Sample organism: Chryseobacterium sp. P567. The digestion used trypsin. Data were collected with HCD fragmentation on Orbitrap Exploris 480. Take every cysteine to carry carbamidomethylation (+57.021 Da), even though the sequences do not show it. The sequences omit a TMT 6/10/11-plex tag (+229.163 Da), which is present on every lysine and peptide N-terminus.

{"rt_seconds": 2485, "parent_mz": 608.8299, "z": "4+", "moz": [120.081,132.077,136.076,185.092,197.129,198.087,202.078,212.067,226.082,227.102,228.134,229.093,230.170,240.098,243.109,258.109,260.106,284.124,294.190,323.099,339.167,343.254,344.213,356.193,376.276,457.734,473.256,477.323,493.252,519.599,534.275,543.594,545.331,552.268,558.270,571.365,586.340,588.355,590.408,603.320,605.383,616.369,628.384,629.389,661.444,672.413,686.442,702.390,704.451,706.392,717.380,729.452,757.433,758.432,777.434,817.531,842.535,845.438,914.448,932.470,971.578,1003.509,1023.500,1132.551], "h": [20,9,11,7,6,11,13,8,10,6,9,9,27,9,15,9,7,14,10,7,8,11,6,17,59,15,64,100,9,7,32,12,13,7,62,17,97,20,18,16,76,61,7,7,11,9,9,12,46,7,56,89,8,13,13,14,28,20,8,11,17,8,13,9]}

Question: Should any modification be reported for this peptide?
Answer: No, nothing to report.

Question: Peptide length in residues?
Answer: Residues: 17.

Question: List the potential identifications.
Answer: NEIMQSAEQLNQLVQTK
Confidence in the match: 90%

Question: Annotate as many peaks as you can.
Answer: 228.134 (LN internal), 230.170 (intact tag), 240.098 (EQ-18 internal), 243.109 (NQ internal), 258.109 (EQ internal), 260.106 (MQ internal), 294.190 (y3-18^2), 344.213 (b1), 356.193 (QLN internal), 376.276 (y1), 473.256 (b2), 477.323 (y2), 586.340 (b3), 588.355 (y3-17), 605.383 (y3), 686.442 (y4-18), 704.451 (y4), 717.380 (b4), 817.531 (y5), 845.438 (b5), 932.470 (b6), 1003.509 (b7), 1132.551 (b8)